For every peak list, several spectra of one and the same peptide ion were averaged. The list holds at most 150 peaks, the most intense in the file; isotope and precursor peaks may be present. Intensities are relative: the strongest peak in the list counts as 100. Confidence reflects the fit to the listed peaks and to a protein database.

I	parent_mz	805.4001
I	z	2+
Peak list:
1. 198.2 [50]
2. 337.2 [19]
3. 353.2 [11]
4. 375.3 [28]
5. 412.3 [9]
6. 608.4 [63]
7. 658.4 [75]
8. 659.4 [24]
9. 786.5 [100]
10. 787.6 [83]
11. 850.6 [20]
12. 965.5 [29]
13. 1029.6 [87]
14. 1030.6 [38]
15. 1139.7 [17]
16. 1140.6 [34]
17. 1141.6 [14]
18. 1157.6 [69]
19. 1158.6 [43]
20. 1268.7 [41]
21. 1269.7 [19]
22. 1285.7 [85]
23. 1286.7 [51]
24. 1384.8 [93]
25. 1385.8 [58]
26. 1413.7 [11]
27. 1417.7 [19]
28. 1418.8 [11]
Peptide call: PQVQQNEGAGPELSR
Certainty: near certain, 99%
Chemical formula: C66H108N22O25; Explained intensity: 79%; Bonds covered: 7 of 14
Peak labels: y3 +LSR = 375.3, y6 +GPE = 658.4, y8 +GA = 786.5, y10 +NE = 1029.6, y11 +Q = 1157.6, y12 +Q = 1285.7, y13 +V = 1384.8, y11-H2O = 1139.7, y11-NH3 = 1140.6, y12-NH3 = 1268.7, b14-H2O = 1417.7, a2 = 198.2, y6 isotope = 659.4, y10 isotope = 1030.6, y11-NH3 isotope = 1141.6, y11 isotope = 1158.6, y12-NH3 isotope = 1269.7, y12 isotope = 1286.7, y13 isotope = 1385.8

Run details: Sample from Zea mays. Peptides were fragmented with HCD. Fragment m/z values are accurate only to about 0.5.